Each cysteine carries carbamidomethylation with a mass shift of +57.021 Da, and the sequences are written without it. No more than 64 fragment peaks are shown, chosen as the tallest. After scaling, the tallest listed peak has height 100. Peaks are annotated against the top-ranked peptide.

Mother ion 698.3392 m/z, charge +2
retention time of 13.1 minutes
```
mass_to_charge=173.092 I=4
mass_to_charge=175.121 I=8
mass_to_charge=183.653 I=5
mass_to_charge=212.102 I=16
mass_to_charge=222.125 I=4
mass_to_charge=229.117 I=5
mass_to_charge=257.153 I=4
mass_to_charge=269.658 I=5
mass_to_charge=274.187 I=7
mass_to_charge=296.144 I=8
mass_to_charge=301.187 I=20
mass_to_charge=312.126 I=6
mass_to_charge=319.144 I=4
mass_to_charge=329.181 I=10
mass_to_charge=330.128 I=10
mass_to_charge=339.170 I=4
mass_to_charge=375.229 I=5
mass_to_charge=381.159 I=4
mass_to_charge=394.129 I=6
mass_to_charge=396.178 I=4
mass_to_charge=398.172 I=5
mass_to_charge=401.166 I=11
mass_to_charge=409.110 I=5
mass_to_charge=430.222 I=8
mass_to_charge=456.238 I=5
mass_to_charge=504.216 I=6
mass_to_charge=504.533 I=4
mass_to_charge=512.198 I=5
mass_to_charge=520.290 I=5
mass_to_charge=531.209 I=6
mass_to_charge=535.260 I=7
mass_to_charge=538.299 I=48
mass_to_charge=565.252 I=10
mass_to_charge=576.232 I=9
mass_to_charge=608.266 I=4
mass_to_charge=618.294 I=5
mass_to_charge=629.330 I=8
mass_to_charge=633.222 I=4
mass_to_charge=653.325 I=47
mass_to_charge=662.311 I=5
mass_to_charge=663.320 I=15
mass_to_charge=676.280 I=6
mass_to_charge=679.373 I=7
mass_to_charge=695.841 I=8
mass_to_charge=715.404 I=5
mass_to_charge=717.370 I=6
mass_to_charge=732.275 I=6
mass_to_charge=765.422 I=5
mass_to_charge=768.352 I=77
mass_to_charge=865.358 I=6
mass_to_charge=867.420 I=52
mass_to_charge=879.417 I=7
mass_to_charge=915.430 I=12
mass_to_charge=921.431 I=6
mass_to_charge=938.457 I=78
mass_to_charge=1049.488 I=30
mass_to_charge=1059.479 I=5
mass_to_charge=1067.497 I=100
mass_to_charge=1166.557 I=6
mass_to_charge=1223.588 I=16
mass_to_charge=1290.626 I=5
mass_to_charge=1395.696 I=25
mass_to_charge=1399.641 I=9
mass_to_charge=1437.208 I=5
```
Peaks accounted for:
b2	173.092
y1	175.121
b3-H2O	212.102
int VE	229.117
y2	274.187
a4	301.187
b4	329.181
int VDD	330.128
int AVDD	401.166
y4-H2O	520.290
y4	538.299
y5	653.325
y6	768.352
y7	867.420
y8-NH3	921.431
y8	938.457
y9-H2O	1049.488
y9	1067.497
y10	1166.557
y11	1223.588
Peptide call: ATGVEAVDDYTVR (confidence 99%)
Error: -2.8 ppm
Cleavages seen: 10 of 12
Residues whose order the peaks leave open: A1-T2, Y10-T11

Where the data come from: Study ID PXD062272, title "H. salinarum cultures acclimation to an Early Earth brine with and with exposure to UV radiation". Species sampled: Halobacterium salinarum NRC-1. Proteins were proteolysed with trypsin. Acquired on maXis.